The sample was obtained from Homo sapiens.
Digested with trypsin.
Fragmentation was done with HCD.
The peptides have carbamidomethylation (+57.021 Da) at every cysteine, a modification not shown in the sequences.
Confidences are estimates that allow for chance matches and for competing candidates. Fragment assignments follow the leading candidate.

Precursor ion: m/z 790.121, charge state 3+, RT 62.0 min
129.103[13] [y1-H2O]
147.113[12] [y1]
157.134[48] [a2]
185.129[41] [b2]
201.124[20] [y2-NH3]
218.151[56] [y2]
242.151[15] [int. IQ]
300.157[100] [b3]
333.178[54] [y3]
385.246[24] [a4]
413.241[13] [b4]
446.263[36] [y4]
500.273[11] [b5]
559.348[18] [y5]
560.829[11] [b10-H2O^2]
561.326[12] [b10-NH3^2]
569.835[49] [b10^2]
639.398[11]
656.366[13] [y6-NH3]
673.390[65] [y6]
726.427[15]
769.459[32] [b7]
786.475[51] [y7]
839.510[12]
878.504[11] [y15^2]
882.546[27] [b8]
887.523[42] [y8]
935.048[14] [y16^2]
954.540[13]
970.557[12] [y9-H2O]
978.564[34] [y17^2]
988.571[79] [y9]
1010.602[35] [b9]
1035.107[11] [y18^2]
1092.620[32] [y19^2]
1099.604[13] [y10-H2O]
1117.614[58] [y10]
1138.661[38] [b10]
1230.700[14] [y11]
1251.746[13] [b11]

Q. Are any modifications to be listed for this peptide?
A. No, nothing to report.

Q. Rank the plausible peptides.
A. LADLSLRIQQIETTLNILDAK (prob. 0.99)

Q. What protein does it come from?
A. WASH complex subunit 3 (WASHC3, Q9Y3C0), residues 52 to 72.

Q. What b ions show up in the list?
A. b2, b3, b4, b5, b7, b8, b9, b10 and b11.

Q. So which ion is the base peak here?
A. It is b3 at m/z 300.157: the first 3 residues (LAD), charge 1+.